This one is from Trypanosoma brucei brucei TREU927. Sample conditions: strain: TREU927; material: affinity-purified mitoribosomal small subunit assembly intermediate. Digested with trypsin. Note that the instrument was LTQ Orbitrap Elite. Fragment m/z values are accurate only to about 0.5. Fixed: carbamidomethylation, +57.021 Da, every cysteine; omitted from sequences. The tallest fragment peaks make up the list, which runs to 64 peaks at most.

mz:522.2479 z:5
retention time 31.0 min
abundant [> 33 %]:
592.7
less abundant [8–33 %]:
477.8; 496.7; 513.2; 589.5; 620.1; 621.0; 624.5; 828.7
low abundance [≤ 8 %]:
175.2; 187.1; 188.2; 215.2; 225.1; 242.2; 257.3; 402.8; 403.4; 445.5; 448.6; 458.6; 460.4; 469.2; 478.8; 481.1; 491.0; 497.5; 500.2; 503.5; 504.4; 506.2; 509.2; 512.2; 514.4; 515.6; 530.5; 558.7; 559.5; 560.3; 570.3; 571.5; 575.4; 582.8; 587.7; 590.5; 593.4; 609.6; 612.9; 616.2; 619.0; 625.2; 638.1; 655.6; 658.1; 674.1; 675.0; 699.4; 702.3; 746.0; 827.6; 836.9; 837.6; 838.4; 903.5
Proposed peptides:
- LQMMMHHMHPPPFGMPGHPLQR (0.99)
Mods: none
Formula: C115H175N35O25S5
Bonds covered: 6 of 21
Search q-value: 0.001
Protein's organism: Trypanosoma brucei
Measured neutral mass: 2606.203 Da
Order not fixed by the main ion series: L1-Q2, M3-H9, P12-F13, M15-H18, P19-R22
Peak annotations: 225.1 b2-NH3; 242.2 b2; 477.8 y13^3; 496.7 y9^2; 513.2 y4; 589.5 b9^2; 619.0 y11^2; 828.7 b14-NH3^2; 836.9 b14^2